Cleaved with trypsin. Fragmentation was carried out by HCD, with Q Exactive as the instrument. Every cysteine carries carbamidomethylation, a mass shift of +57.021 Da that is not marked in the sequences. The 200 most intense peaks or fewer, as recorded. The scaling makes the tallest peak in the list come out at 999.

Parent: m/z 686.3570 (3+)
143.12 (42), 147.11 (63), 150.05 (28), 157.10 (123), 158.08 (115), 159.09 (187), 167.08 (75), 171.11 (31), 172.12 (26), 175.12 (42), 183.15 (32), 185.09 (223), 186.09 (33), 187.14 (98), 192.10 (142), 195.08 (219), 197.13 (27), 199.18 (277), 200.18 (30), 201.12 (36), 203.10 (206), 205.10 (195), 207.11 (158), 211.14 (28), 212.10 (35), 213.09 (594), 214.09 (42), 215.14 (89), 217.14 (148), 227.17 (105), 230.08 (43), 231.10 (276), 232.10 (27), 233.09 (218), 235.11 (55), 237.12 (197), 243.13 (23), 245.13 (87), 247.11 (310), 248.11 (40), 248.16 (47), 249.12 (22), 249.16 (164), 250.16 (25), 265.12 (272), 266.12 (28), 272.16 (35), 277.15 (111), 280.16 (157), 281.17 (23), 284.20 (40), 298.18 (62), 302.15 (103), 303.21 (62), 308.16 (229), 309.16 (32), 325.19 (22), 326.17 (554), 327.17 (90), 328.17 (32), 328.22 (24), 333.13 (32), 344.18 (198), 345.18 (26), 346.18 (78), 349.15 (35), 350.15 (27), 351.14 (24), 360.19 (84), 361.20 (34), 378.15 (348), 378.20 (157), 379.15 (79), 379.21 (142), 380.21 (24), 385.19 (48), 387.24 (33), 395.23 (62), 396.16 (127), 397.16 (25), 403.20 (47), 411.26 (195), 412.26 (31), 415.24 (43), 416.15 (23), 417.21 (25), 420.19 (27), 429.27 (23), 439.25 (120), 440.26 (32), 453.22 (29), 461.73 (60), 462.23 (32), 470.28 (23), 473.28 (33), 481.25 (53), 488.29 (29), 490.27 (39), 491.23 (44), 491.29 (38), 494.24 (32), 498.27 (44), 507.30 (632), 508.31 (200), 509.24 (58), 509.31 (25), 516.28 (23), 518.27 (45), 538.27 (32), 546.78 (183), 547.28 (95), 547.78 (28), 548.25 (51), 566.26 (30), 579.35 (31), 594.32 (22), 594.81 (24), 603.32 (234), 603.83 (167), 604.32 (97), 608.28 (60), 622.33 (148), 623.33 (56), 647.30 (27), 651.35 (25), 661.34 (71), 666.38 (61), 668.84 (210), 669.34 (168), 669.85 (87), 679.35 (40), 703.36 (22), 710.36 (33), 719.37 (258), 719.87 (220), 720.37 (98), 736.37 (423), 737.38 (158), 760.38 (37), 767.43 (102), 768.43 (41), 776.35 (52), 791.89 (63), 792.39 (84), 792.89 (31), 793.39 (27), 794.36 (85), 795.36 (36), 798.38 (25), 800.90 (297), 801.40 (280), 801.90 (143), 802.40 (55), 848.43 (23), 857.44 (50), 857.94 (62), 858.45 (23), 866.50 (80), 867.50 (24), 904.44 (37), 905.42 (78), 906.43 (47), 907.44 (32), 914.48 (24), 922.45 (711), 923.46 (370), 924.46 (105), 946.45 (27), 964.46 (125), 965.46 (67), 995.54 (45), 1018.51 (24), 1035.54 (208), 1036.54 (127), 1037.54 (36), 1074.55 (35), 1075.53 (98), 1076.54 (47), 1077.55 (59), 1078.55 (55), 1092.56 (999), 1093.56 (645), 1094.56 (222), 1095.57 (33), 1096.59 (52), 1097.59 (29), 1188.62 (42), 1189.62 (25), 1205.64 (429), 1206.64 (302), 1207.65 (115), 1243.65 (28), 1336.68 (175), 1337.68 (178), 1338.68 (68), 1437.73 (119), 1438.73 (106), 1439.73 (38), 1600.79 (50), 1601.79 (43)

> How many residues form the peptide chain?
It has 17 residues.

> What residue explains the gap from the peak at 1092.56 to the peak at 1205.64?
The spacing of 113.08 matches leucine or isoleucine (L/I), whose residue mass is 113.08.

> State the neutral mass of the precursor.
Using (m/z − 1.00728) × 3, the mass is 2056.049 Da.

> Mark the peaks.
- y9, 1092.56
- y7, 922.45
- y9 isotope, 1093.56
- y4, 507.30
- b2-H2O, 213.09
- b3-H2O, 326.17
- y10, 1205.64
- y6, 736.37
- y7 isotope, 923.46
- internal YTM-H2O, 378.15
- internal YT-H2O, 247.11
- y10 isotope, 1206.64
- y13++, 800.90
- y13++ isotope, 801.40
- internal LI-CO, 199.18
- b2, 231.10
- internal YT, 265.12
- y12++, 719.37
- y10++, 603.32
- y9 2nd isotope, 1094.56
- y12++ isotope, 719.87
- internal TM, 233.09
- y11++, 668.84
- y8, 1035.54
- a2, 203.10
- y4 isotope, 508.31
- b3, 344.18
- internal YT-CO, 237.12
- internal TM-CO, 205.10
- imm. W, 159.09
- y9++, 546.78
- y11 isotope, 1337.68
- y11, 1336.68
- y11++ isotope, 669.34
- y10++ isotope, 603.83
- internal IY-CO, 249.16
- y6 isotope, 737.38
- internal IYT, 378.20
- y5, 622.33
- internal ML-CO, 217.14
- y13++ 2nd isotope, 801.90
- internal YTM, 396.16
- y8 isotope, 1036.54
- b4-H2O, 439.25
- y12, 1437.73
- y10 2nd isotope, 1207.65
- internal IY, 277.15
- y12 isotope, 1438.73
- y7 2nd isotope, 924.46
- internal LI, 227.17
- internal MLG, 302.15
- internal TL-CO, 187.14
- y12++ 2nd isotope, 720.37
- y9-NH3, 1075.53
- y10++ 2nd isotope, 604.32
- y9++ isotope, 547.28
- b3-H2O isotope, 327.17
- internal TL, 215.14
- internal ML, 245.13
- y11++ 2nd isotope, 669.85
- y13-NH3++, 792.39
- internal IYT-H2O, 360.19
- internal YTM-H2O isotope, 379.15
- y7-NH3, 905.42
- internal TML, 346.18
- y11 2nd isotope, 1338.68
- y1, 147.11
- y13-H2O++, 791.89
- y2, 303.21
- y14++ isotope, 857.94
- y7++, 461.73
- internal IYTM, 509.24
- y5 isotope, 623.33
- y13++ 3rd isotope, 802.40
- y13, 1600.79
- y14++, 857.44
- y9-NH3 isotope, 1076.54
- internal TMLG, 403.20
- y7-NH3 isotope, 906.43
- y8++, 518.27
- y13 isotope, 1601.79
- internal MLGL, 415.24
- internal LG-CO, 143.12
- y10-NH3, 1188.62
- b2-H2O isotope, 214.09
- internal LGL, 284.20
- internal YT-H2O isotope, 248.11
- y4-NH3, 490.27
- y12 2nd isotope, 1439.73
- internal TLIY, 491.29
- y7-H2O, 904.44
- y8 2nd isotope, 1037.54
- y9-H2O, 1074.55
- internal GFR, 361.20
- y12-H2O++, 710.36
- y9 3rd isotope, 1095.57
- y9-NH3++, 538.27
- b4-H2O isotope, 440.26
- internal TML-H2O, 328.17
- y7++ isotope, 462.23
- y13-NH3++ isotope, 792.89
- internal LG, 171.11
- internal LI-CO isotope, 200.18
- y7-NH3++, 453.22
- internal YT isotope, 266.12
- y9++ 2nd isotope, 547.78
- internal TL-H2O, 197.13
- y13-NH3++ 2nd isotope, 793.39
- b2 isotope, 232.10
- b3 isotope, 345.18
- internal YTM isotope, 397.16
- y10-NH3 isotope, 1189.62
- y4 2nd isotope, 509.31
- internal IY-CO isotope, 250.16
- internal TLI, 328.22
- y10-NH3++, 594.81
- y8-NH3, 1018.51
- internal WND, 416.15
- y14-H2O++, 848.43
- y14++ 2nd isotope, 858.45
- internal LGLW, 470.28
- b6-H2O, 703.36
- y10-H2O++, 594.32

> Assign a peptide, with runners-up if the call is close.
ETLIYTMLGLWNDGFRK, probability 99%

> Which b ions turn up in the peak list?
b2 and b3.